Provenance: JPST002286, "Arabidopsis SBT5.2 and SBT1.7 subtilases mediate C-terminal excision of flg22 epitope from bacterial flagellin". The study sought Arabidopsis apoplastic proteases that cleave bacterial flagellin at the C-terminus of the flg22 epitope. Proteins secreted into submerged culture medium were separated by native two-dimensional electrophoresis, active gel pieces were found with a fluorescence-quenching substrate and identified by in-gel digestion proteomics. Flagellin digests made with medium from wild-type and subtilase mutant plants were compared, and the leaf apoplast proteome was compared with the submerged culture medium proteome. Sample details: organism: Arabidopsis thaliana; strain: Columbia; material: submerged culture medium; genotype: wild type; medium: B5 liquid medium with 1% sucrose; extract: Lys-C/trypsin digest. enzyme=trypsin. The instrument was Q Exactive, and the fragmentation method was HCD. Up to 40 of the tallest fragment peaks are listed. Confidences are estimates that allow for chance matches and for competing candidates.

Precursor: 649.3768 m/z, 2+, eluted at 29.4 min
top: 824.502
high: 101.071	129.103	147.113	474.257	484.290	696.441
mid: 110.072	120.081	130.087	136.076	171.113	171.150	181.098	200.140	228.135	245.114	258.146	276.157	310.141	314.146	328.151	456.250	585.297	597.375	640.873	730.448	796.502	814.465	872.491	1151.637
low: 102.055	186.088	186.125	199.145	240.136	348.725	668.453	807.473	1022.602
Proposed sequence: RVLDIVQPTEK (99%)
Mods: none | Mass error: -0.8 ppm | Intensity explained: 74% | Bond coverage: 6 of 10
Identified fragments: 147.113 y1 | 276.157 y2 | 474.257 y4 | 814.465 y7 | 484.290 b4 | 597.375 b5 | 696.441 b6 | 348.725 b6++ | 824.502 b7 | 1022.602 b9 | 1151.637 b10 | 129.103 y1-H2O | 130.087 y1-NH3 | 258.146 y2-H2O | 456.250 y4-H2O | 807.473 b7-NH3 | 796.502 a7 | 200.140 int VQ-CO | 228.135 int VQ | 310.141 int PTE-H2O | 328.151 int PTE | 101.071 Imm-Q | 102.055 Imm-E